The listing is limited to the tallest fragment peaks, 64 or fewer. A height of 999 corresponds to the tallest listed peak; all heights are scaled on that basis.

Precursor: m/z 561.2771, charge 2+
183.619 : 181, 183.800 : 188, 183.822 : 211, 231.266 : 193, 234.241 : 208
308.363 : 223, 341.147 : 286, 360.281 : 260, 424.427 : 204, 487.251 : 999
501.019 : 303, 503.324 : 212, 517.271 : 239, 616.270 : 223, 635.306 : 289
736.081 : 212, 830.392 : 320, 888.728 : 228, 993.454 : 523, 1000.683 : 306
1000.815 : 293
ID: KYDEVPNEK
Confidence in the match: 0.90
Other contenders: none found
Molecular formula: C49H76N12O18
Matched intensity: 40%
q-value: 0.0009
Source protein: Chaperone protein DnaK (dnaK, Q8KEP3)
Protein's organism: Chlorobaculum tepidum
Precursor neutral mass: 1120.540 Da
Ion assignments: internal PNE 341.147 | y4 487.251 | b5 635.306 | y7 830.392 | y8 993.454

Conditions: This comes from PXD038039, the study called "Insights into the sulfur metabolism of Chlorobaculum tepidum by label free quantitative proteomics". Material from Chlorobaculum tepidum TLS was analysed. Recorded for this sample: material: whole cell lysate; time: 40 hours post incubation. Protein cleavage by trypsin. Fragmented by HCD.